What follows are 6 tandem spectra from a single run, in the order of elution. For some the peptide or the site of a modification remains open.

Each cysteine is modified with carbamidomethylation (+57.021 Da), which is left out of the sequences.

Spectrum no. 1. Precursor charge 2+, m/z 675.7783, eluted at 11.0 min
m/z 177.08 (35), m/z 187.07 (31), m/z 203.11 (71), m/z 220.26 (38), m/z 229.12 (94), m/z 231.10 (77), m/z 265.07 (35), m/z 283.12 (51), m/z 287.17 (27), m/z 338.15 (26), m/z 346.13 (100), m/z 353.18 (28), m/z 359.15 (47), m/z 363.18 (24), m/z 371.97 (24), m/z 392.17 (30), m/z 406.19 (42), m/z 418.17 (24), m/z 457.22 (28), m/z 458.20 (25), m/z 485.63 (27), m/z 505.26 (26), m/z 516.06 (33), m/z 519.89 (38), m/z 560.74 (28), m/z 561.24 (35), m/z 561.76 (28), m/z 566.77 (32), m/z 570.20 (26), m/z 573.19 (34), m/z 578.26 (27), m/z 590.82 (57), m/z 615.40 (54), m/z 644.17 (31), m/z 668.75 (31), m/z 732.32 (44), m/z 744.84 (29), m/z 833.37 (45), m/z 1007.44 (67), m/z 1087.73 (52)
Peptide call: TEDTATYYCAR (confidence 99%)
Elemental formula: C56H83N15O22S; Mass error: -10.2 ppm; Explained intensity: 28%
Peak assignments:
346.13  b3+
231.10  b2+
203.11  a2+
833.37  y6+
732.32  y5+
406.19  y3+
561.24  y9++ iso1
560.74  y9++

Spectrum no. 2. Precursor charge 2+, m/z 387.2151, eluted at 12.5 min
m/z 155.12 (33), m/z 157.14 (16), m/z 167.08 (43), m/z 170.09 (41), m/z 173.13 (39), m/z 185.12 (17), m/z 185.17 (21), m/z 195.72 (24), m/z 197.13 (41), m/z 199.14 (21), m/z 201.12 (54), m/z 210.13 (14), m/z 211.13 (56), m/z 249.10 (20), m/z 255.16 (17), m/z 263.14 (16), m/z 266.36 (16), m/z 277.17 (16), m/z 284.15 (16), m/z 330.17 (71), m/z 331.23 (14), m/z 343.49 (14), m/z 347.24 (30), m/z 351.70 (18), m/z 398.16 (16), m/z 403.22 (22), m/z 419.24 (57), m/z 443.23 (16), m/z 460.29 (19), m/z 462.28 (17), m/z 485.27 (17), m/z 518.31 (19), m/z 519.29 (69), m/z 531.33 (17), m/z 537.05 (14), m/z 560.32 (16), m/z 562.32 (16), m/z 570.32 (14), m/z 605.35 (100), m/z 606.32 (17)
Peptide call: APSVFPR (confidence 99%)
Elemental formula: C36H56N10O9; Mass error: -9.7 ppm; Explained intensity: 17%
Peak assignments:
605.35  y5+
419.24  y3+
518.31  y4+
351.70  y6++

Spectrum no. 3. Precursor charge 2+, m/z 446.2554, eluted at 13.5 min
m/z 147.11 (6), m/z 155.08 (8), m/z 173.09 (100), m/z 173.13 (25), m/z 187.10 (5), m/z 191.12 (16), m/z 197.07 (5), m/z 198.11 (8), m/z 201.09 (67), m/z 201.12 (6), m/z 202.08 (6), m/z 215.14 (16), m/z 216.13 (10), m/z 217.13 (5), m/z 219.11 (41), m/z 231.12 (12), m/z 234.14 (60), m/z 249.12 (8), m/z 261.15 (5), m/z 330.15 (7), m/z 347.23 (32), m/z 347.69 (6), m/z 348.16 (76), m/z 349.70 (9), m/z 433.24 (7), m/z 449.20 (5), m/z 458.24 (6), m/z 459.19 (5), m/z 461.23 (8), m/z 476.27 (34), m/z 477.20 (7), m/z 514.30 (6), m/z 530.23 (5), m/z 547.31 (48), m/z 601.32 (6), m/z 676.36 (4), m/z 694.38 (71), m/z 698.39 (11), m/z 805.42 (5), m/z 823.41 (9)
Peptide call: KSSLMVAR (confidence 90%)
Elemental formula: C37H70N12O11S; Mass error: -5.1 ppm; Explained intensity: 12%
Peak assignments:
547.31  b5+
476.27  y4+
216.13  b2+
676.36  y6+

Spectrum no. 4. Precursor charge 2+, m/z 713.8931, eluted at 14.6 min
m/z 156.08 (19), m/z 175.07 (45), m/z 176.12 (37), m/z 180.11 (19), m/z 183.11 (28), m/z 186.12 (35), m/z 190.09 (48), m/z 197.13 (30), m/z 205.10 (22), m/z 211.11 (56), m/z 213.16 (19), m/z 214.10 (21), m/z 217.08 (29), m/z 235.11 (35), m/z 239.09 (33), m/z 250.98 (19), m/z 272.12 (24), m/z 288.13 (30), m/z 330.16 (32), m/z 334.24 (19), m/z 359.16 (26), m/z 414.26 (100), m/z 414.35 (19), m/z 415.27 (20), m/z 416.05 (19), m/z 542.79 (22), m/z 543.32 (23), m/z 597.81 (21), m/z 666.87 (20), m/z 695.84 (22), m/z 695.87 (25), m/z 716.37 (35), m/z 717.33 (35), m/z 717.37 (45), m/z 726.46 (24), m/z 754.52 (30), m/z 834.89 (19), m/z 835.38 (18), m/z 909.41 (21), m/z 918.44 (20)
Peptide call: GDVTTQVALQPGLK (confidence 60%); other (confidence 40%)
Peak assignments:
414.26  y4+
272.12  b3+
726.46  y7+

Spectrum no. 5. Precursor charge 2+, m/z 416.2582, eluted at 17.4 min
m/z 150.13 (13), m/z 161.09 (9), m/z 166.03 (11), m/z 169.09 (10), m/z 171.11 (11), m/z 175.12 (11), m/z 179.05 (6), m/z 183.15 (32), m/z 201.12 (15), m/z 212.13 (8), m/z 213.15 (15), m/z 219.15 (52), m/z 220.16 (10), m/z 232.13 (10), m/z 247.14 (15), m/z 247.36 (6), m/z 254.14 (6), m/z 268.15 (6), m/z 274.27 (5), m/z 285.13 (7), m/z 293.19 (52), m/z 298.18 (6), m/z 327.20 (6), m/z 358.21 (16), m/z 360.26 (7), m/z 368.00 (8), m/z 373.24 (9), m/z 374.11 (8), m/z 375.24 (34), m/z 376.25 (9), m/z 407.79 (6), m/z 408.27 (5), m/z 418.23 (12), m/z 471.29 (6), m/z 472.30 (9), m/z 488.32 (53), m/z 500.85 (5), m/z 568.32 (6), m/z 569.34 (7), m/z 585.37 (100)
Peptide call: VFPLSLR (confidence 98%)
Elemental formula: C40H66N10O9; Mass error: +0.5 ppm; Explained intensity: 59%
Peak assignments:
585.37  y5+
488.32  y4+
293.19  y5++
219.15  a2+
375.24  y3+
358.21  y3-NH3+
201.12  int LS
247.14  b2+
175.12  y1+
376.25  y3+ iso1
471.29  y4-NH3+
298.18  int PLS

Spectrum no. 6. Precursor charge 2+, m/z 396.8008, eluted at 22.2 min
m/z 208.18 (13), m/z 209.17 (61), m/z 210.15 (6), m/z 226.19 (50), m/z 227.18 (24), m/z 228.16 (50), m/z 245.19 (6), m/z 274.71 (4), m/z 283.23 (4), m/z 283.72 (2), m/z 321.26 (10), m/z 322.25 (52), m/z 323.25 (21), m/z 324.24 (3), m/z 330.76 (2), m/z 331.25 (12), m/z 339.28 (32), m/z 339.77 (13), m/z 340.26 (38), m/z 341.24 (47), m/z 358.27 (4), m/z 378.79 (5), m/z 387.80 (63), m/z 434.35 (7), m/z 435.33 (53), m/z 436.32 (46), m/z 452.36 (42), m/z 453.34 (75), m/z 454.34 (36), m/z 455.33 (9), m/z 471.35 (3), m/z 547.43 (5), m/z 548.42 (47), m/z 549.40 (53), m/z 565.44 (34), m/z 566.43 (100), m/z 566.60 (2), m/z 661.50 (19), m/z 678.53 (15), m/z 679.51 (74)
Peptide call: unknown

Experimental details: Protease used: trypsin.